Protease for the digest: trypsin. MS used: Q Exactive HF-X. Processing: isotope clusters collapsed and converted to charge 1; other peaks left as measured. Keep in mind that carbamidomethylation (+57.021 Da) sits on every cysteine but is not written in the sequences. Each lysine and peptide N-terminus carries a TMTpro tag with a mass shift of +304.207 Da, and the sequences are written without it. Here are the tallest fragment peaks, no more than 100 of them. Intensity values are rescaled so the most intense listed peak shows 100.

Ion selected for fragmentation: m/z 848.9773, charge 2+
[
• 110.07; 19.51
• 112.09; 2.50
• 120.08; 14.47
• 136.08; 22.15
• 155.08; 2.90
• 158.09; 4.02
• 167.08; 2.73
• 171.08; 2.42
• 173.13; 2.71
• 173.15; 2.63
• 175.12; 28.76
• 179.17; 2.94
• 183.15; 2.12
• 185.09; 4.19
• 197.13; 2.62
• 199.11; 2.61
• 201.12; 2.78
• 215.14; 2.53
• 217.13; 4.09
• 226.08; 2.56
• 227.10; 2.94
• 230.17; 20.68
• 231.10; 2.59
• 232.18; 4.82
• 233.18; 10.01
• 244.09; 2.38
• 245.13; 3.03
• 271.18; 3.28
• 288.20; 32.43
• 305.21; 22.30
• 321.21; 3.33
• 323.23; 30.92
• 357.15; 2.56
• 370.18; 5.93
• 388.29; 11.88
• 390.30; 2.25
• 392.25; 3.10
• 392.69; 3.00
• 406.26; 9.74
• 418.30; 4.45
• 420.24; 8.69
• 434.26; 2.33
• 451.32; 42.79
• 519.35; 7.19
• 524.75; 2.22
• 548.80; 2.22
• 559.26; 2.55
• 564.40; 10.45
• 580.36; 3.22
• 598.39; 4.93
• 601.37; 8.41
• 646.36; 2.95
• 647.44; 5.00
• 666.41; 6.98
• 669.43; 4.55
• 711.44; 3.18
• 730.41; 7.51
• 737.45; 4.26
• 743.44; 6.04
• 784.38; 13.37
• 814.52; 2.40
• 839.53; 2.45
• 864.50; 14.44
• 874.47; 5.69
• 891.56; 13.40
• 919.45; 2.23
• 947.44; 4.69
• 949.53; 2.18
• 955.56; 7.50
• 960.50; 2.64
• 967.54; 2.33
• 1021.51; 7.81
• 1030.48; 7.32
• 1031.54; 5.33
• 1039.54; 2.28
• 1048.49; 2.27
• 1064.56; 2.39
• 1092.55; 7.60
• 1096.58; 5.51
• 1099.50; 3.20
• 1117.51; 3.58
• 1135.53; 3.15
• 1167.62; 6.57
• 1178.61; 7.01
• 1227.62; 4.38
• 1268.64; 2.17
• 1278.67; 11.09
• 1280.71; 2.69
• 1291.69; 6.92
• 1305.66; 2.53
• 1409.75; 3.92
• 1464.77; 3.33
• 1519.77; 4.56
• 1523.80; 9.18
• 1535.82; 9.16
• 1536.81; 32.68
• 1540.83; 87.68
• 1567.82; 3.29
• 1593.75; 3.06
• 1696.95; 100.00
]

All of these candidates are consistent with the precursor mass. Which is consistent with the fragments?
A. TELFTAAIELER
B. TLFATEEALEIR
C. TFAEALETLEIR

(B)

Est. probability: 0.99
Fragment ions:
112.09	immonium R-NH3
120.08	immonium F
158.09	y1-NH3
175.12	y1
271.18	y2-NH3
288.20	y2
305.21	whole tag
406.26	b1
519.35	b2
601.37	y5
666.41	b3
730.41	y6
737.45	b4
949.53	b6-H2O
960.50	y8
967.54	b6
1031.54	y9
1096.58	b7
1167.62	b8
1178.61	y10
1280.71	b9
1291.69	y11
1409.75	b10
1696.95	parent